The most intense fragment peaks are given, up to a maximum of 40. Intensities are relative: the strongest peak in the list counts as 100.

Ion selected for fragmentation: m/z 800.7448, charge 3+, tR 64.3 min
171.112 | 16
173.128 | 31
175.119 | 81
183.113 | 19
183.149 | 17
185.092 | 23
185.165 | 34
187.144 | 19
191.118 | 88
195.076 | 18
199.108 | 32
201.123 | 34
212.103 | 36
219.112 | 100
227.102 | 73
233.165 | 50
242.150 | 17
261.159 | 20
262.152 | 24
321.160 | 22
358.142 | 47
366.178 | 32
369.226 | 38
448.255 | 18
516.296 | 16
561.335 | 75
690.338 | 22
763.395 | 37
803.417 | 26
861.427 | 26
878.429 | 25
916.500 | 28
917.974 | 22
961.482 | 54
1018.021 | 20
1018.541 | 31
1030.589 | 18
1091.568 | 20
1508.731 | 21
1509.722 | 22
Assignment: FAFLSLGRPEYLQDSDIVSSR
Certainty: 99%
PTMs: none; Elemental formula: C108H166N28O34; Error: +0.2 ppm; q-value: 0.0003
Fragment annotation: internal LG (171.112), internal LS-CO (173.128), y1 (175.119), internal LS-H2O (183.113), a2 (191.118), internal PE-CO (199.108), internal LS (201.123), b2 (219.112), internal PE (227.102), internal FL-CO (233.165), internal LQ (242.150), internal FL (261.159), y2 (262.152), b3 (366.178), y4 (448.255), y5 (561.335), y7 (763.395), y15^2+ (861.427), y8 (878.429), y16^2+ (917.974), y17^2+ (961.482), y18^2+ (1018.021), y19^2+ (1091.568), y13 (1508.731), y13 iso1 (1509.722)

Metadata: The digestion used trypsin. Fragmentation: HCD.